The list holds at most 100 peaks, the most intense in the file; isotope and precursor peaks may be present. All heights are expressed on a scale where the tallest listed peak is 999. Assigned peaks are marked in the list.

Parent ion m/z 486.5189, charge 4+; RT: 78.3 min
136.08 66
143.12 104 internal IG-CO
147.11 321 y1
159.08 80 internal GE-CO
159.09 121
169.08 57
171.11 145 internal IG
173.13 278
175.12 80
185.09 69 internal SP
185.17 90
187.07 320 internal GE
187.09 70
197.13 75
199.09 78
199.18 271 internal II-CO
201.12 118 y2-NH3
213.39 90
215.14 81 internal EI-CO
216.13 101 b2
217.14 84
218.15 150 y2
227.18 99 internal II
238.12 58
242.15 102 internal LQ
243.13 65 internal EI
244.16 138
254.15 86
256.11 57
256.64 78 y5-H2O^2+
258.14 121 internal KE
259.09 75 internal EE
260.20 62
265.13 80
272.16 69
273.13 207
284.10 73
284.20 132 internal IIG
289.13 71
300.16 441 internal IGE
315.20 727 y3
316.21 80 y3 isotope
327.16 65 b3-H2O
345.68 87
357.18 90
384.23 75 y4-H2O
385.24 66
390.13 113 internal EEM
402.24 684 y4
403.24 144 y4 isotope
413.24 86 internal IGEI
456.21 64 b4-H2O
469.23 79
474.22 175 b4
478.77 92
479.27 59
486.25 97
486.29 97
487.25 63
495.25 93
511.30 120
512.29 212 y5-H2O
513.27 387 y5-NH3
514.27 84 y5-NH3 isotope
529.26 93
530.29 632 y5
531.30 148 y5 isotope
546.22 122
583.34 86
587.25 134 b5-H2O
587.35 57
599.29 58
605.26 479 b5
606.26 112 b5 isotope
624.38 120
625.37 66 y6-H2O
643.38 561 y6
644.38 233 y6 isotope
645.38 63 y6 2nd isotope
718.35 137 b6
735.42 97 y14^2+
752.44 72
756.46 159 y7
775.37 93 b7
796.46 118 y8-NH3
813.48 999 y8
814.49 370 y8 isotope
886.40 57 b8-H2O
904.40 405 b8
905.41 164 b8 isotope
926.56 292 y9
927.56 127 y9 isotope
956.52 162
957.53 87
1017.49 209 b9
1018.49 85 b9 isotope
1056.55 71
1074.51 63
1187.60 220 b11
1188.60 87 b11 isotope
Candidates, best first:
* SKEEMIGEIIGLLQSPAK: 99%
Mods: none
Elemental formula: C85H147N21O28S
Error: +1.0 ppm
Intensity explained: 75%
Residues the ladder does not order: S1-K2

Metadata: The sample was taken from Maribacter sp. MAR_2009_72. The sample: strain: MAR_2009_72 (DSM 29384); material: cells; medium: HaHa_100V with 0.3 g/L casamino acids; treatment: galactose; dose: 2 g/L; time: harvest at OD600 0.25. Digestion protease: trypsin. Acquisition: HCD on Q Exactive HF.